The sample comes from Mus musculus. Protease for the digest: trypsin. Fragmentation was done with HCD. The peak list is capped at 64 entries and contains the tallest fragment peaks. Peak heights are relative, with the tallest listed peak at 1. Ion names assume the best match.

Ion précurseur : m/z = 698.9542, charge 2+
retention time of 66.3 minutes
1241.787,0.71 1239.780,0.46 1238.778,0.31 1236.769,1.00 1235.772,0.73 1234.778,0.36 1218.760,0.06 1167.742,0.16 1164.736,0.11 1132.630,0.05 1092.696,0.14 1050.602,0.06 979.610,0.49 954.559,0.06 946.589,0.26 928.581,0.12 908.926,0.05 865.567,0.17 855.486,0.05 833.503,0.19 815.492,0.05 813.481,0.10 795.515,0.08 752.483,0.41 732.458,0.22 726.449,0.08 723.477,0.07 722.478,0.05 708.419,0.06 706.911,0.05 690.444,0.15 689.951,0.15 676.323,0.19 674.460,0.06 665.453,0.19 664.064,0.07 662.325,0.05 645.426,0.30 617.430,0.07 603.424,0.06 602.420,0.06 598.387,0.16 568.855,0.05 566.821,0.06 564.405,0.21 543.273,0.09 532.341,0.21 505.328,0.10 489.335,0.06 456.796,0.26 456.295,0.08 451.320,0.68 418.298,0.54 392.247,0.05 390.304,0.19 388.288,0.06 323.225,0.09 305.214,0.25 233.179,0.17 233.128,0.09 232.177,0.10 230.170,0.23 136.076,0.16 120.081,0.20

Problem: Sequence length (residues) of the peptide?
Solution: 7 residues.

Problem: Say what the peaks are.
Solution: cleaved tag (305.214); a1 (390.304); b1 (418.298); y1 (451.320); b2 (532.341); y2 (564.405); a3 (617.430); b3 (645.426); y3 (665.453); p-H2O++ (689.951); p-NH3++ (690.444); b4 (732.458); y4 (752.483); b5-H2O (815.492); b5 (833.503); y5 (865.567); b6-H2O (928.581); b6 (946.589); y6 (979.610)

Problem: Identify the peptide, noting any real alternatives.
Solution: (tmtpro)-INLSTLK(tmtpro)
Confidence in the match: 0.99

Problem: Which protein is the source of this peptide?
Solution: Bridge-like lipid transfer protein family member 3B (Bltp3b, A2RSJ4), residues 25 to 31; it is shared, with other genes numbering 1.

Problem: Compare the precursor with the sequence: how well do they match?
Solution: From the calculated m/z, 698.9546, an error of -0.6 ppm follows.